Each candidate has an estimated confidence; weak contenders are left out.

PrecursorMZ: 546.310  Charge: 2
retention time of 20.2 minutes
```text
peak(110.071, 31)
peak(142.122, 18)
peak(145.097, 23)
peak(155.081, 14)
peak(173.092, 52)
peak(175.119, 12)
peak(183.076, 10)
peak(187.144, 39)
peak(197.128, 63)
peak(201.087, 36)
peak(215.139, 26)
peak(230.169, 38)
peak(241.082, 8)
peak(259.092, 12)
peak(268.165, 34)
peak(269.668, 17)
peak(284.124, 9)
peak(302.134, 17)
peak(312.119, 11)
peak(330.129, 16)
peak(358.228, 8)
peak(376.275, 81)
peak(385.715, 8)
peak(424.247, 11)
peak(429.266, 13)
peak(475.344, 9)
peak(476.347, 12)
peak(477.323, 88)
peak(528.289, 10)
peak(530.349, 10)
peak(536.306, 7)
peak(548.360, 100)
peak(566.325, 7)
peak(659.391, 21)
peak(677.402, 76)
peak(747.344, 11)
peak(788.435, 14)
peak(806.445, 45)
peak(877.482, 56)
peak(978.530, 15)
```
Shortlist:
- ITAEEATK[TMT6plex] (prob. 99%)
Modified residues: a TMT 6/10/11-plex tag on K8
Calculated mass: 1090.6073 Da
Explained intensity: 84%
Peak assignments:
```text
peak(110.071, 31) unknown
peak(142.122, 18) unknown
peak(145.097, 23) int TA-CO
peak(155.081, 14) int TA-H2O
peak(173.092, 52) int TA
peak(175.119, 12) unknown
peak(183.076, 10) int AE-H2O
peak(187.144, 39) a_2
peak(197.128, 63) b_2-H2O
peak(201.087, 36) int AE
peak(215.139, 26) b_2
peak(230.169, 38) tag ion
peak(241.082, 8) int EE-H2O
peak(259.092, 12) int EE
peak(268.165, 34) b_3-H2O
peak(269.668, 17) unknown
peak(284.124, 9) int TAE-H2O
peak(302.134, 17) int TAE
peak(312.119, 11) int AEE-H2O
peak(330.129, 16) int AEE
peak(358.228, 8) unknown
peak(376.275, 81) y_1
peak(385.715, 8) unknown
peak(424.247, 11) unknown
peak(429.266, 13) unknown
peak(475.344, 9) unknown
peak(476.347, 12) unknown
peak(477.323, 88) y_2
peak(528.289, 10) unknown
peak(530.349, 10) y_3-H2O
peak(536.306, 7) unknown
peak(548.360, 100) y_3
peak(566.325, 7) unknown
peak(659.391, 21) y_4-H2O
peak(677.402, 76) y_4
peak(747.344, 11) unknown
peak(788.435, 14) y_5-H2O
peak(806.445, 45) y_5
peak(877.482, 56) y_6
peak(978.530, 15) y_7
```

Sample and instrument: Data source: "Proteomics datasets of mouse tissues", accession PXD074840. The sample derives from Mus musculus. The sample: strain: C57BL/6N; sex: male and female mixed in TMT set. Digestion was done with trypsin. The peptide ions were fragmented by HCD; the mass spectrometer was Orbitrap Exploris 240.